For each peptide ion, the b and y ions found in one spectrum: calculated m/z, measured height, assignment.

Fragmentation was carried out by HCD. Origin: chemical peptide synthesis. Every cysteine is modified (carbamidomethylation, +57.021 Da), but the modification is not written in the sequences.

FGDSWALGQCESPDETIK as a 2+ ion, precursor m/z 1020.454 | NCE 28
147.113|8 (y1)
320.124|11 (b3)
361.245|11 (y3)
407.156|10 (b4)
490.287|12 (y4)
593.235|11 (b5)
664.273|17 (b6)
702.367|36 (y6)
777.357|15 (b7)
789.399|25 (y7)
817.380|6 (y14++)
834.378|6 (b8)
918.441|9 (y8)
962.437|6 (b9)
1078.472|33 (y9)
1206.531|11 (y10)
1263.552|100 (y11)
1376.636|48 (y12)
1447.673|31 (y13)

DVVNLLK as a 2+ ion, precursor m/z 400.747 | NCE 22
147.113|4 (y1)
215.103|27 (b2)
260.197|4 (y2)
293.700|2 (y5++)
314.171|2 (b3)
343.234|2 (y6++)
373.281|2 (y3)
428.214|1 (b4)
487.324|15 (y4)
541.298|2 (b5)
586.392|100 (y5)
654.382|1 (b6)
685.461|1 (y6)

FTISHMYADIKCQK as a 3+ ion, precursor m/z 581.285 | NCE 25
147.113|2 (y1)
249.123|27 (b2)
275.171|1 (y2)
282.152|2 (y4++)
338.694|69 (y5++)
396.208|2 (y6++)
435.202|8 (y3)
513.258|2 (y8++)
533.737|2 (b9++)
563.297|15 (y4)
578.778|7 (y9++)
586.298|2 (b5)
647.308|22 (y10++)
676.381|6 (y5)
690.824|60 (y11++)
717.339|2 (b6)
734.342|1 (b12++)
747.366|100 (y12++)
791.408|6 (y6)
797.889|43 (y13++)
862.445|7 (y7)
880.402|2 (b7)
1025.508|7 (y8)
1066.466|27 (b9)
1156.549|2 (y9)
1179.550|1 (b10)

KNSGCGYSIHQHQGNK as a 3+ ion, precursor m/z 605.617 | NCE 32
147.113|15 (y1)
243.145|17 (b2)
261.156|15 (y2)
318.177|34 (y3)
424.710|29 (y7++)
446.236|19 (y4)
547.229|13 (b5)
552.748|17 (b10++)
583.295|43 (y5)
604.251|14 (b6)
634.810|21 (y11++)
685.307|18 (b12++)
711.353|30 (y6)
743.336|35 (y13++)
777.847|24 (b14++)
786.852|75 (y14++)
834.868|23 (b15++)
843.874|100 (y15++)
848.412|53 (y7)
961.496|16 (y8)
967.430|17 (b9)
1048.528|15 (y9)

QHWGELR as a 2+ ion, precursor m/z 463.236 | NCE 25
175.119|6 (y1)
266.125|9 (b2)
288.203|25 (y2)
330.677|1 (y5++)
399.206|18 (y6++)
417.246|3 (y3)
452.204|4 (b3)
474.267|43 (y4)
638.268|1 (b5)
660.346|100 (y5)
751.352|1 (b6)
797.405|1 (y6)

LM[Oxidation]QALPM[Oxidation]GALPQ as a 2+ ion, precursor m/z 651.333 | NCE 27
147.076|7 (y1)
244.129|100 (y2)
261.127|2 (b2)
357.213|6 (y3)
389.185|3 (b3)
460.222|10 (b4)
485.272|1 (y5)
573.307|14 (b5)
670.359|1 (b6)
729.360|20 (y7)
817.395|1 (b7)
842.444|1 (y8)
874.416|2 (b8)
945.453|11 (b9)
1058.537|22 (b10)

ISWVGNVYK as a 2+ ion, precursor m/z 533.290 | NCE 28
147.113|4 (y1)
201.123|37 (b2)
310.176|10 (y2)
387.203|10 (b3)
409.245|3 (y3)
433.232|26 (y7++)
476.748|4 (y8++)
486.271|3 (b4)
523.287|4 (y4)
580.309|83 (y5)
657.336|2 (b6)
679.377|75 (y6)
865.457|99 (y7)
952.489|100 (y8)

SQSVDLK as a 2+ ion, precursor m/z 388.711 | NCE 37
147.113|78 (y1)
216.098|28 (b2)
260.197|100 (y2)
303.130|8 (b3)
375.224|32 (y3)
474.292|6 (y4)
561.324|26 (y5)

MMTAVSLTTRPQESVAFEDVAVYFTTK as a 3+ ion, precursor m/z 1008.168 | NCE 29
147.113|41 (y1)
248.160|45 (y2)
263.088|100 (b2)
349.208|44 (y3)
364.136|73 (b3)
435.173|95 (b4)
496.277|94 (y4)
534.241|46 (b5)
659.336|95 (b12++)
659.340|95 (y5)
767.374|22 (b14++)
829.445|82 (y7)
928.514|38 (y8)
990.482|30 (b18++)
1043.541|60 (y9)
1092.554|60 (b10)
1094.550|56 (y19++)
1145.073|28 (y20++)
1172.583|62 (y10)
1245.132|61 (y22++)
1294.666|34 (y23++)
1319.652|59 (y11)
1390.689|67 (y12)

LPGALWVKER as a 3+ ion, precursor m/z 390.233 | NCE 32
175.119|34 (y1)
211.144|4 (b2)
216.632|3 (y3++)
266.166|4 (y4++)
268.166|1 (b3)
304.162|23 (y2)
339.203|29 (b4)
359.206|29 (y5++)
415.748|26 (y6++)
432.257|84 (y3)
433.268|14 (b8++)
451.266|12 (y7++)
452.287|1 (b5)
479.777|64 (y8++)
528.303|32 (y9++)
531.325|94 (y4)
717.404|100 (y5)
830.488|28 (y6)
901.525|13 (y7)
958.547|38 (y8)